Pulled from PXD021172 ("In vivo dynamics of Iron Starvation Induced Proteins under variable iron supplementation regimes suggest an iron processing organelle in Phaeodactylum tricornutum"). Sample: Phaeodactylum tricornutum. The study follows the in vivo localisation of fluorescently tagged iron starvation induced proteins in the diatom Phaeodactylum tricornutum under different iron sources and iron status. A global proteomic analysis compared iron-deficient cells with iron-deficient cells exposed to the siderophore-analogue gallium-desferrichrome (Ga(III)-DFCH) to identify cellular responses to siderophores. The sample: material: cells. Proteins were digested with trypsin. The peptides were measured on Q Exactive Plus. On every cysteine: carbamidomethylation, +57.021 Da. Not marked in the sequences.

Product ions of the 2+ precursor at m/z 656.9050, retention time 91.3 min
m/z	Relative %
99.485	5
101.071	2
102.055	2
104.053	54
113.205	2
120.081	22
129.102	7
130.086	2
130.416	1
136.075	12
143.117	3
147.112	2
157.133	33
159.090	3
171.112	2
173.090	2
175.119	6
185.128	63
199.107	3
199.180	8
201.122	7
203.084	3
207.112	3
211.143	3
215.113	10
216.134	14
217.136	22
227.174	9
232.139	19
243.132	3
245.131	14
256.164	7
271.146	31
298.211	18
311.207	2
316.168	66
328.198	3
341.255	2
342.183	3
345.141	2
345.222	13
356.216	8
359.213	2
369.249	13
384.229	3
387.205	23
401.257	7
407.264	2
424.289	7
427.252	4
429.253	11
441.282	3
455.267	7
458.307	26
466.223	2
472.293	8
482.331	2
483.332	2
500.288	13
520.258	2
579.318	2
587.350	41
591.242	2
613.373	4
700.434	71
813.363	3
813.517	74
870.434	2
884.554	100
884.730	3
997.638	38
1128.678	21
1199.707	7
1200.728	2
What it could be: no peptide assigned
Measured neutral mass: 1311.795 Da